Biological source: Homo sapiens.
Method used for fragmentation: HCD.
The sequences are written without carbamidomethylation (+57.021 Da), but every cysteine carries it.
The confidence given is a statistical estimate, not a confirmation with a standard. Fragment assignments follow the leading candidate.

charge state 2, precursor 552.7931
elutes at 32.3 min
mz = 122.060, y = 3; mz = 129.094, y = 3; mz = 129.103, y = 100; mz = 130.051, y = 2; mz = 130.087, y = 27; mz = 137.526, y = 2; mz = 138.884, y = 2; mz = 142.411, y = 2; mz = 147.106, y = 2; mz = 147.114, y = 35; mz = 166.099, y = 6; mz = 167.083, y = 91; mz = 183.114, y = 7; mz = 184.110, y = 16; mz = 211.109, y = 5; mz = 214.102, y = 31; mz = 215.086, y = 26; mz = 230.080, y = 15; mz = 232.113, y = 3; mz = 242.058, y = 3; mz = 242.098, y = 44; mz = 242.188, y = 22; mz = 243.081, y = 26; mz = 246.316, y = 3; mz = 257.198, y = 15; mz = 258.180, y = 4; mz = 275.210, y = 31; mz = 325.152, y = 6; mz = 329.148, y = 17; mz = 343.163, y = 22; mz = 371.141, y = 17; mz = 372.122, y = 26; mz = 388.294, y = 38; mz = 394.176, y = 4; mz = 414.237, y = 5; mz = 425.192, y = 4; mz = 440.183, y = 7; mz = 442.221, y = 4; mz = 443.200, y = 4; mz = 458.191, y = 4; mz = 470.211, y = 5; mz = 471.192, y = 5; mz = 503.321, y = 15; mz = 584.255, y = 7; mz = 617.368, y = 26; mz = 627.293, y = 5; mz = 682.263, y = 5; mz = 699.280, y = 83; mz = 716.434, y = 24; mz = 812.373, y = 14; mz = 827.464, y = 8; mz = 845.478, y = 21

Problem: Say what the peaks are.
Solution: 147.114 y1 | 275.210 y2 | 388.294 y3 | 503.321 y4 | 617.368 y5 | 716.434 y6 | 845.478 y7 | 129.103 y1-H2O | 130.087 y1-NH3 | 257.198 y2-H2O | 258.180 y2-NH3 | 827.464 y7-H2O | 414.237 y7-H2O^2 | 242.098 b2-H2O | 243.081 b2-NH3 | 371.141 b3-H2O | 372.122 b3-NH3 | 470.211 b4-H2O | 471.192 b4-NH3 | 584.255 b5-H2O | 699.280 b6-H2O | 812.373 b7-H2O | 232.113 a2 | 230.080 int(ND) | 242.188 int(IK) | 325.152 int(EVN-H2O) | 329.148 int(VND) | 343.163 int(EVN) | 458.191 int(EVND)

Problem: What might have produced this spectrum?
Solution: QMEVNDIKK, probability 99%